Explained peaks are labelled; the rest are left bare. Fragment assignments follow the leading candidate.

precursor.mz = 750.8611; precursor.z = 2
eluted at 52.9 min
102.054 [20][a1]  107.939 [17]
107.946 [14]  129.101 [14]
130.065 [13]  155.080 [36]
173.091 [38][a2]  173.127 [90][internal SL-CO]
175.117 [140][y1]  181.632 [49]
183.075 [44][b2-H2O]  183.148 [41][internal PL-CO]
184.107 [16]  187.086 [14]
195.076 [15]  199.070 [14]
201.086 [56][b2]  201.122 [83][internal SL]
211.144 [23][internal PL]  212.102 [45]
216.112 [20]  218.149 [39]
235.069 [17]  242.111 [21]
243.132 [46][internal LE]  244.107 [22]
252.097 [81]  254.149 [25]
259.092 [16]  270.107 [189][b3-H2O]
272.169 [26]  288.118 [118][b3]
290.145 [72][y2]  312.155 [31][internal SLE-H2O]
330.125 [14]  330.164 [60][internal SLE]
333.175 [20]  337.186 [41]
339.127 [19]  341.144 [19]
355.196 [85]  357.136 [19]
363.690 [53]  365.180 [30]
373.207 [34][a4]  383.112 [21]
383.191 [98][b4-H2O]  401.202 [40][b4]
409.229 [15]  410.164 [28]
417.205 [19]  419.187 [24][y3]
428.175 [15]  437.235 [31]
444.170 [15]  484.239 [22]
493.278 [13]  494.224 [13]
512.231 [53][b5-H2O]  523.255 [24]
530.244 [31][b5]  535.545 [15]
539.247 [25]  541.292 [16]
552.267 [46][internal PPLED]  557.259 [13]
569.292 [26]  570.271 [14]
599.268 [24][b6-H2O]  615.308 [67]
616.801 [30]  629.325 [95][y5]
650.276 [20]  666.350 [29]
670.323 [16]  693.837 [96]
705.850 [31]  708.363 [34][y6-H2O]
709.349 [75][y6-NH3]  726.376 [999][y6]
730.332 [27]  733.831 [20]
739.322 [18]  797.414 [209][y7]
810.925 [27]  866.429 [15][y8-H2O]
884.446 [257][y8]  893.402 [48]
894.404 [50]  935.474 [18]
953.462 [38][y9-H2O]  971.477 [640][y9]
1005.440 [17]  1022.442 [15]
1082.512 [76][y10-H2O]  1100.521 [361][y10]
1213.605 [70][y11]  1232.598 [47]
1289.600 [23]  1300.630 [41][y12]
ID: EASLESSAPPLEDR, high
Mods: none
Calculated mass: 1499.7104 Da
Mass error: -1.8 ppm
Explained intensity: 71%
Neutral mass: 1499.708 Da

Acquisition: Organism of origin: Arabidopsis thaliana. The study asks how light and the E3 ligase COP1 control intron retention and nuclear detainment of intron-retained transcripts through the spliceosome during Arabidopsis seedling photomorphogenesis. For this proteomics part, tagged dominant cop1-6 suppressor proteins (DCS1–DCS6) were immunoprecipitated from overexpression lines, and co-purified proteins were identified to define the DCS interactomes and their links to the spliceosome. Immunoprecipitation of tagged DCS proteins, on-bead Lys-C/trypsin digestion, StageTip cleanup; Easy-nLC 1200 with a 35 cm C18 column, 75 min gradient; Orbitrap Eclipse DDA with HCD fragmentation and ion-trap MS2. The sample: genotype: DCS1 overexpression (YFP tag); treatment: immunoprecipitation bait DCS1 (YFP tag). Proteolysis: trypsin. Peptides were fragmented with HCD.